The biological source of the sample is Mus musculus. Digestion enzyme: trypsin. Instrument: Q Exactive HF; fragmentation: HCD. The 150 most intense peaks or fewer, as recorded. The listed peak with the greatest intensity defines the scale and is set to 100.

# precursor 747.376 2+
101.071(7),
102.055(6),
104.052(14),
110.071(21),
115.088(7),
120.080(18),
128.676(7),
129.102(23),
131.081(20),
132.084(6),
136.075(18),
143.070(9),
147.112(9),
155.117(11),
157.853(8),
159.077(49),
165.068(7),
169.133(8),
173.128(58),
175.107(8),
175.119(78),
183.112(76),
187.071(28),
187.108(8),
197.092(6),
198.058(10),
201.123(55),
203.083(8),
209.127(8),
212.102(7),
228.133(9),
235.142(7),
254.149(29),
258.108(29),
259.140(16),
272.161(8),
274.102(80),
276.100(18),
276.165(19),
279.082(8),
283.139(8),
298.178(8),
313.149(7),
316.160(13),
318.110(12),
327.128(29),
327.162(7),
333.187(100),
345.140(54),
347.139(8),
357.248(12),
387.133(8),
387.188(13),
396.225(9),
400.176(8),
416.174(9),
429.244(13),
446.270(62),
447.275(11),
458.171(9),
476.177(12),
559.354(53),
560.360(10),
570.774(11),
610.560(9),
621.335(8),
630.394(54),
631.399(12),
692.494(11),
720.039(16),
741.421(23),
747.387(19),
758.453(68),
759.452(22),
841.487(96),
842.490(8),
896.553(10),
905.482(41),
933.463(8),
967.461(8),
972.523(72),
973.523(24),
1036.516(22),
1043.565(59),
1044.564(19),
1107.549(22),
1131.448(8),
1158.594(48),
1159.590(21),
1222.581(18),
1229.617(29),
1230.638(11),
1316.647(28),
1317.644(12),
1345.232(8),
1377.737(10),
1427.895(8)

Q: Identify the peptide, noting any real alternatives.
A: ISADAMM(+15.99)QALLGTR, probability 98%

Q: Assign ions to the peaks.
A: y1 (175.119), y2 (276.165), y3 (333.187), y4 (446.270), y5 (559.354), y6 (630.394), y7 (758.453), y8 (905.482), y9 (1036.516), y10 (1107.549), y11 (1222.581), b2 (201.123), b3 (272.161), b4 (387.188), y2-17 (259.140), y3-17 (316.160), y4-17 (429.244), y7-17 (741.421), y8-64 (841.487), y9-64 (972.523), y10-64 (1043.565), y11-64 (1158.594), b2-18 (183.112), b3-18 (254.149), a2 (173.128), int. SA-28 (131.081), int. SA (159.077), int. AD (187.071), int. AM (203.083), int. ADA (258.108), int. SAD (274.102), int. M(+15.99)Q (276.100), int. MM(+15.99) (279.082), int. DAM (318.110), int. SADA (345.140), int. M(+15.99)QA (347.139), immonium Q (101.071), immonium M (104.052), int. SA-28 13C (132.084), y4 13C (447.275), y5 13C (560.360), y6 13C (631.399), y7 13C (759.452), y8-64 13C (842.490), y9-64 13C (973.523), y10-64 13C (1044.564), y11-64 13C (1159.590)

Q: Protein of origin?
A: Troponin I, cardiac muscle (Tnni3, P48787), residues 150 to 163.

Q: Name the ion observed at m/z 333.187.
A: The identity of the m/z 333.187 peak is y3: the last 3 residues (GTR), charge 1+.

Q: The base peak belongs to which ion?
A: That's y3 at m/z 333.187, in other words the last 3 residues (GTR), charge 1+.